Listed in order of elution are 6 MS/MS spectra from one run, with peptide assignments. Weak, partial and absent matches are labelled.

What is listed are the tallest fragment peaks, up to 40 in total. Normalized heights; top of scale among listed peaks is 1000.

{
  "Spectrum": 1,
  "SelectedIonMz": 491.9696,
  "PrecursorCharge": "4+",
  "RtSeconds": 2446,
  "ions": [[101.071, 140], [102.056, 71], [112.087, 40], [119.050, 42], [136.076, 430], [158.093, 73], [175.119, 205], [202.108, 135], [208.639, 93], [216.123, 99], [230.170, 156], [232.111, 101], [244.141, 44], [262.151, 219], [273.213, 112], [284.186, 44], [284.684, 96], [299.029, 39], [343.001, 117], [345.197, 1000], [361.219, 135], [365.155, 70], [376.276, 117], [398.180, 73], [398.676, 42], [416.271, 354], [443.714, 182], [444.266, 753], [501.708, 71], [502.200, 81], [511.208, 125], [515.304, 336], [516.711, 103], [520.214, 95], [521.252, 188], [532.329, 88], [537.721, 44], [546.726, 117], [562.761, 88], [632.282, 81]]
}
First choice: [TMT6plex]-DVAQDDAGLYEC[Carbamidomethyl]VSR plus a calcium ion in place of two protons (+37.947 Da), site not determined
Confidence in the match: 90%
Other possibilities: none close
Species: Mus musculus | Precursor neutral mass: 1963.849 Da
Assignments: 101.071 -> Q immonium | 112.087 -> R-NH3 immonium | 136.076 -> Y immonium | 158.093 -> y1-NH3 | 175.119 -> y1 | 230.170 -> cleaved tag | 244.141 -> y2-H2O | 262.151 -> y2 | 345.197 -> b1 | 361.219 -> y3 | 416.271 -> a2 | 444.266 -> b2 | 502.200 -> y8-H2O++ | 511.208 -> y8++ | 515.304 -> b3 | 521.252 -> y4 | 537.721 -> y9-H2O++ | 546.726 -> y9++

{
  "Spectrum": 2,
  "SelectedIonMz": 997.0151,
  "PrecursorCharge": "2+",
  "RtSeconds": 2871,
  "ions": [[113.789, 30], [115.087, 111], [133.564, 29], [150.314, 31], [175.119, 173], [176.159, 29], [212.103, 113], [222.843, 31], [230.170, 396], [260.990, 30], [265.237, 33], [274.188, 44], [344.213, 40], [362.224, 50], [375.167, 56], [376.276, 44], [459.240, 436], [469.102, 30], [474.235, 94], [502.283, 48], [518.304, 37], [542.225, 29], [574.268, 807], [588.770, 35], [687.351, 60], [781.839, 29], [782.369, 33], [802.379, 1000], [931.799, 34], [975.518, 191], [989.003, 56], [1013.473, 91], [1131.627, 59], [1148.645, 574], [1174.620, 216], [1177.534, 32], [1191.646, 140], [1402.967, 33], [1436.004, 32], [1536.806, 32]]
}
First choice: [TMT6plex]-GGDDLDPN[Deamidated]YVLSSRVR
Confidence in the match: 90%
Other possibilities: none close
Modifications: a TMT 6/10/11-plex tag on the N-terminus and deamidation on N8 | Explained intensity: 62% | Bonds covered: 7 of 15 | Precursor neutral mass: 1992.016 Da
Assignments: 175.119 -> y1 | 230.170 -> cleaved tag | 274.188 -> y2 | 344.213 -> b2 | 459.240 -> b3 | 574.268 -> b4 | 687.351 -> b5 | 802.379 -> b6 | 1174.620 -> y10-NH3 | 1191.646 -> y10

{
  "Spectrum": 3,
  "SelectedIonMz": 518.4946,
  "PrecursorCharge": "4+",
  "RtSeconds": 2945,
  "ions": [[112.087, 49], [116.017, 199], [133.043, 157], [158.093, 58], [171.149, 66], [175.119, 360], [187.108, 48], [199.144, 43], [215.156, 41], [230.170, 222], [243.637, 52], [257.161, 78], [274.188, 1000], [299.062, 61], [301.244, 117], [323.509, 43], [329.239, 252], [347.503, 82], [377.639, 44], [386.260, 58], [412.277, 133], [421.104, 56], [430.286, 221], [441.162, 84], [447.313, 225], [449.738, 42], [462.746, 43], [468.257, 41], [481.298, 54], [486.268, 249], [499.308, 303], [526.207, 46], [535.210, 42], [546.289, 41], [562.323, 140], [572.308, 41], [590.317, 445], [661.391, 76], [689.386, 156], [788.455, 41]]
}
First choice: [TMT6plex]-VTC[Carbamidomethyl]VVVDVSEDDPDVR and a calcium ion in place of two protons (+37.947 Da), position not fixed by the fragments
Confidence in the match: 90%
Other possibilities: none close
Species: Mus musculus | Precursor neutral mass: 2069.949 Da
Assignments: 112.087 -> R-NH3 immonium | 133.043 -> C(cam) immonium | 158.093 -> y1-NH3 | 171.149 -> internal-VV-CO | 175.119 -> y1 | 187.108 -> internal-VS | 199.144 -> internal-VV | 230.170 -> cleaved tag | 243.637 -> y4++ | 257.161 -> y2-NH3 | 274.188 -> y2 | 301.244 -> a1 | 329.239 -> b1 | 377.639 -> y6++ | 412.277 -> b2-H2O | 430.286 -> b2 | 468.257 -> y4-H2O | 486.268 -> y4 | 526.207 -> y9-H2O++ | 535.210 -> y9++ | 562.323 -> a3 | 572.308 -> b3-H2O | 590.317 -> b3 | 661.391 -> a4 | 689.386 -> b4 | 788.455 -> b5

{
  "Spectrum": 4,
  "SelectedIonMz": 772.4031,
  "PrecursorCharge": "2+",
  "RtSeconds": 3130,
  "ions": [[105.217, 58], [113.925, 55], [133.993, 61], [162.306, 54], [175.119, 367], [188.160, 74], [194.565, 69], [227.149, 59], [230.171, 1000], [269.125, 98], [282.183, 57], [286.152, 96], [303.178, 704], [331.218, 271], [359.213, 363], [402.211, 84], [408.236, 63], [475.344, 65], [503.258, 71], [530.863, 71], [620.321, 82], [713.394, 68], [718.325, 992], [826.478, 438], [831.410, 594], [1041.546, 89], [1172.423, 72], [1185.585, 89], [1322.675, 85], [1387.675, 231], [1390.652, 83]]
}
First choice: [TMT6plex]-EFD[Dehydrated]DLPLAEQR
Confidence in the match: 45%
Other possibilities: [TMT6plex]-EFDD[Dehydrated]LPLAEQR [45%]
Species: Mus musculus | Precursor neutral mass: 1542.792 Da
Assignments for the leading candidate: 175.119 -> y1 | 230.171 -> cleaved tag | 282.183 -> internal-PLA | 286.152 -> y2-NH3 | 303.178 -> y2 | 331.218 -> a1 | 359.213 -> b1 | 503.258 -> y4 | 713.394 -> y6 | 718.325 -> b4 | 826.478 -> y7 | 831.410 -> b5 | 1041.546 -> b7 | 1185.585 -> y10

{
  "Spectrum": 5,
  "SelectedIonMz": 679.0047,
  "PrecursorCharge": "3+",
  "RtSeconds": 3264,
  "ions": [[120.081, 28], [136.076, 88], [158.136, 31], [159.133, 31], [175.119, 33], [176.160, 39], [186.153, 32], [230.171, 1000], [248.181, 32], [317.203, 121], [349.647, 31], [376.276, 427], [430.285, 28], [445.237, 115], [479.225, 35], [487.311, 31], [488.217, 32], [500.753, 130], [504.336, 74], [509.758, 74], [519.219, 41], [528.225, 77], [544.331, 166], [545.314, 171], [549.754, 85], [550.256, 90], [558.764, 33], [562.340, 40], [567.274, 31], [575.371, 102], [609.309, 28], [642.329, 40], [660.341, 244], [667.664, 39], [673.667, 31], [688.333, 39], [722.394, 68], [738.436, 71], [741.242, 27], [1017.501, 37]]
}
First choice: [TMT6plex]-SIDDLEDELYAQK[TMT6plex] + a calcium ion in place of two protons (+37.947 Da) (site open)
Confidence in the match: 90%
Other possibilities: none close
Species: Mus musculus | Precursor neutral mass: 2033.992 Da
Assignments: 136.076 -> Y immonium | 230.171 -> cleaved tag | 317.203 -> b1 | 376.276 -> y1 | 430.285 -> b2 | 487.311 -> y2-NH3 | 500.753 -> y6-H2O++ | 504.336 -> y2 | 509.758 -> y6++ | 545.314 -> b3 | 558.764 -> y7-NH3++ | 567.274 -> y7++ | 575.371 -> y3 | 642.329 -> b4-H2O | 660.341 -> b4 | 688.333 -> y9++ | 738.436 -> y4 | 1017.501 -> b7

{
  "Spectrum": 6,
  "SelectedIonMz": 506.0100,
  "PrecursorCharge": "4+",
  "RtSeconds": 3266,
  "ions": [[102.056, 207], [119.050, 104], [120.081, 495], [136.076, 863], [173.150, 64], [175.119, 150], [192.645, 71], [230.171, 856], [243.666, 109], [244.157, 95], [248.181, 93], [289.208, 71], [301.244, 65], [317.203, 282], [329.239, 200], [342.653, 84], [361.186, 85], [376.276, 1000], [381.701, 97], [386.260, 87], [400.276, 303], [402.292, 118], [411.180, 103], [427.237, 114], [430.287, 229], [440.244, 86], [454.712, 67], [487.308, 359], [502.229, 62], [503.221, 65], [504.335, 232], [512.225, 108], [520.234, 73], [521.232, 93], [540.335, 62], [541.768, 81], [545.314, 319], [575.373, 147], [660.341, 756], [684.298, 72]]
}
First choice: [TMT6plex]-SIDDLEDELYAQK[TMT6plex] + an aluminium ion in place of three protons (+23.958 Da) (site open)
Confidence in the match: 90%
Other possibilities: none close
Species: Mus musculus | Precursor neutral mass: 2020.011 Da
Assignments: 102.056 -> E immonium | 136.076 -> Y immonium | 230.171 -> cleaved tag | 244.157 -> y2-NH3++ | 289.208 -> a1 | 317.203 -> b1 | 376.276 -> y1 | 402.292 -> a2 | 430.287 -> b2 | 487.308 -> y2-NH3 | 504.335 -> y2 | 545.314 -> b3 | 575.373 -> y3 | 684.298 -> b4

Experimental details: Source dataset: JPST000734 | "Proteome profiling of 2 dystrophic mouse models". Biological source: Mus musculus. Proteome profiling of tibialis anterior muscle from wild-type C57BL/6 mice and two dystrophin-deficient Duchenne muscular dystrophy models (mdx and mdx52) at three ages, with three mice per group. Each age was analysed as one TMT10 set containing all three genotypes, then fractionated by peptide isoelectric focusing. The sample: strain: C57BL/6 background; material: tibialis anterior muscle; health: mixed: healthy and Duchenne muscular dystrophy models; time: 80 weeks of age; multiplexed genotypes: wild type, mdx, mdx52 (3 mice each); fraction: IEF fraction 04. Digestion enzyme: trypsin. For these measurements the instrument was Q Exactive and fragmentation was done by HCD.